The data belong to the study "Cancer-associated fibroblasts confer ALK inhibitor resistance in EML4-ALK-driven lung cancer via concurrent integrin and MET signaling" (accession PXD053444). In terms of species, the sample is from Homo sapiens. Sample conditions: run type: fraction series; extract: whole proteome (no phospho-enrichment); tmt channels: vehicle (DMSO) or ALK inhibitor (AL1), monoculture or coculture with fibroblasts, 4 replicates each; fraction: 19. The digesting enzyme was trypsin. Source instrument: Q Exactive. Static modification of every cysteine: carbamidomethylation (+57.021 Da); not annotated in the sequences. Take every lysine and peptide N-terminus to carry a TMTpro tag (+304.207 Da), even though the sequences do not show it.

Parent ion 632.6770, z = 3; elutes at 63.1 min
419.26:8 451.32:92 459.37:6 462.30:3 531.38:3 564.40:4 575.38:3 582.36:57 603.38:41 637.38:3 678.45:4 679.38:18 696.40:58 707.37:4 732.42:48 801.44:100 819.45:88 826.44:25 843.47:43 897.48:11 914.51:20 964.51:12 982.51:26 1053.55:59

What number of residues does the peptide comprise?
Residues: 11.

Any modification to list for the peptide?
None to report.

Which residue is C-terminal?
That is lysine (K).

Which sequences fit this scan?
NALESYAFNMK
Probability: 99%

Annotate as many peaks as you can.
801.44 b5-H2O, 451.32 y1, 819.45 b5, 1053.55 b7, 696.40 y3, 582.36 y2, 732.42 b4, 843.47 y4, 603.38 b3, 982.51 b6, 826.44 y4-NH3, 914.51 y5, 679.38 y3-NH3, 964.51 b6-H2O, 897.48 y5-NH3, 419.26 b1, 462.30 a2, 575.38 a3

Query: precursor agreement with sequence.
The theoretical m/z is 632.6775, which gives an error of -0.9 ppm.